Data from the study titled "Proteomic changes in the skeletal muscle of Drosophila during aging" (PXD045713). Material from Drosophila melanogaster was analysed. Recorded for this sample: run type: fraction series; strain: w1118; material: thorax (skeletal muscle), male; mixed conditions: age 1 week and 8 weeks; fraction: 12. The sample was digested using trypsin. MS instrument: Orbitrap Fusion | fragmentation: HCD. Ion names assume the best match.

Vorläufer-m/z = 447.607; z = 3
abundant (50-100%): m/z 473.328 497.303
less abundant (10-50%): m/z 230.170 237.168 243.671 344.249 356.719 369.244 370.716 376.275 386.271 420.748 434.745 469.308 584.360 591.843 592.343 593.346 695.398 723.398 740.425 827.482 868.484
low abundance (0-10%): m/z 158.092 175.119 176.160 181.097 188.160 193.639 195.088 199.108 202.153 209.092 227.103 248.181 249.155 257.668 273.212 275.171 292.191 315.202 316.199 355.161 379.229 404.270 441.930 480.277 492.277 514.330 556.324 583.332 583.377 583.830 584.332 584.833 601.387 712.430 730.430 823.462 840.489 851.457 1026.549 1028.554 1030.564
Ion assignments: 376.28 y(1) +K(+229.16), 473.33 y(2) +P, 237.17 y(2)(2+), 601.39 y(3) +Q, 730.43 y(4) +E, 827.48 y(5) +P, 386.27 b(1) +(+229.16)-R, 193.64 b(1)(2+), 514.33 b(2) +Q, 257.67 b(2)(2+), 740.43 b(4) +PE, 370.72 b(4)(2+), 868.48 b(5) +Q, 434.75 b(5)(2+), 583.38 y(3)-H2O, 584.36 y(3)-NH3, 497.30 b(2)-NH3, 249.16 b(2)-NH3(2+), 723.40 b(4)-NH3, 851.46 b(5)-NH3, 712.43 a(4), 840.49 a(5), 441.93 p-NH3(3+), 199.11 internal PE-CO, 209.09 internal PE-H2O, 227.10 internal PE, 355.16 internal QPE, 230.17 whole tag
Candidate: (+229.16)-RQPEQPK(+229.16)
ID confidence: high, 99%
Competing matches: -
Modifications: a TMT 6/10/11-plex tag on the N-terminus and a TMT 6/10/11-plex tag on K7
Elemental formula: C53[13C]8H103N15[15N]2O16
Cleavages seen: 6 of 6
Organism: Drosophila melanogaster
Precursor neutral mass: 1339.799 Da
Order taken from the database: none